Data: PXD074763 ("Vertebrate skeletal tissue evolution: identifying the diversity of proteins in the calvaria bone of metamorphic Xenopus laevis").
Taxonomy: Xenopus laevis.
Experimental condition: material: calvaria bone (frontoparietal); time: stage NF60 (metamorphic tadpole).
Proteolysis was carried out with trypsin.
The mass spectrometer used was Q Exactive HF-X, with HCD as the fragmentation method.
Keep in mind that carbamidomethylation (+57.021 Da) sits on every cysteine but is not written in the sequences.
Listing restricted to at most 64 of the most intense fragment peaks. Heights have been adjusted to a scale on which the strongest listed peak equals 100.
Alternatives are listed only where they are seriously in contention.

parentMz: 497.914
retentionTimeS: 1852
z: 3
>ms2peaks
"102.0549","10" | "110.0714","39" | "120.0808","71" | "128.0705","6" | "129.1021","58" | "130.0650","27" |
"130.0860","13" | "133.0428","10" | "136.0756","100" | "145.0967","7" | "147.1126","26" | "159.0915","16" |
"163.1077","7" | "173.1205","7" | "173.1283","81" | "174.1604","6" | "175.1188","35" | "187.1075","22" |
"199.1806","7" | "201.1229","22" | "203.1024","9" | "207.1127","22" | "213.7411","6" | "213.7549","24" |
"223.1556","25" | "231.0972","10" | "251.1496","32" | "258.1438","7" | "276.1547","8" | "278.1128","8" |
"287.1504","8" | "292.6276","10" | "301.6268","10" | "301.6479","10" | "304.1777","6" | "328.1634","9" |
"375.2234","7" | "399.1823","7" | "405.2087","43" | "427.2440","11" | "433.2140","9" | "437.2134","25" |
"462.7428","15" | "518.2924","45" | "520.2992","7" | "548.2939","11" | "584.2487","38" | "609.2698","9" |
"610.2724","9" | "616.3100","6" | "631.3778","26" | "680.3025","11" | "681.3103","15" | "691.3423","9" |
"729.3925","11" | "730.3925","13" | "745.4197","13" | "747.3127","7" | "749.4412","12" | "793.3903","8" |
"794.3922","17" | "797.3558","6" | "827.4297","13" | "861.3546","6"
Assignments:
m/z 175.12: y1
m/z 405.21: y3
m/z 518.29: y4
m/z 631.38: y5
m/z 745.42: y6
m/z 251.15: b2
m/z 437.21: b4
m/z 584.25: b5
m/z 292.63: b5++
m/z 747.31: b6
m/z 861.35: b7
m/z 304.18: b3-H2O
m/z 797.36: b7-CH4SO
m/z 223.16: a2
m/z 102.05: E immonium
m/z 110.07: H immonium
m/z 136.08: Y immonium
Hits: {"HIADM(ox)YNLLTER": 0.99}
Mods: oxidation on M5
Monoisotopic mass: 1490.7188 Da
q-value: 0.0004
Measured neutral mass: 1490.720 Da